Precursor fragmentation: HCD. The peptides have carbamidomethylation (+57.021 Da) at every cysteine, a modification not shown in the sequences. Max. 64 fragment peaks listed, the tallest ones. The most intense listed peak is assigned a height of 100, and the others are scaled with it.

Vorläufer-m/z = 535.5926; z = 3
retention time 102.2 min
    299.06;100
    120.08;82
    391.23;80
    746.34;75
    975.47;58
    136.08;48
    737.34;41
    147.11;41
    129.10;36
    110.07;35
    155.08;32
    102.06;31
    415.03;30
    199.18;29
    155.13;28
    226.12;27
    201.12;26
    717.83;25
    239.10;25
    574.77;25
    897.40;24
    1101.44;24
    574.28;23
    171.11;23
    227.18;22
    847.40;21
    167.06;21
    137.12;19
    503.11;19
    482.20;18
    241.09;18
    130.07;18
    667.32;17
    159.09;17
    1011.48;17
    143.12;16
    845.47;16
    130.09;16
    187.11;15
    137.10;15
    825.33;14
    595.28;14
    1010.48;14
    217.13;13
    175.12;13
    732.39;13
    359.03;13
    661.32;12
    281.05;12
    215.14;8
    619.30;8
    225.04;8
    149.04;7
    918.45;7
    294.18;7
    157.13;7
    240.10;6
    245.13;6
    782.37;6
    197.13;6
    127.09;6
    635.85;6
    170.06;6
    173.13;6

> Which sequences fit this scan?
#1 IGTGEHIDDFEPFK | near certain

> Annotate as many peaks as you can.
{"imm. F": 120.08, "y3": 391.23, "y13²⁺": 746.34, "y13-H2O²⁺": 737.34, "y1": 147.11, "y1-H2O": 129.10, "imm. H": 110.07, "imm. E": 102.06, "y12²⁺": 717.83, "y7": 897.40, "y9²⁺": 574.28, "b2": 171.11, "a2": 143.12, "y1-NH3": 130.09, "b6": 595.28, "y8": 1010.48, "y2": 294.18, "y6": 782.37}

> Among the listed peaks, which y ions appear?
y1, y2, y3, y6, y7, y8, y9, y12 and y13.

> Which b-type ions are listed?
b2 and b6.

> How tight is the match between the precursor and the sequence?
The expected m/z is 535.5912, making the error +2.6 ppm.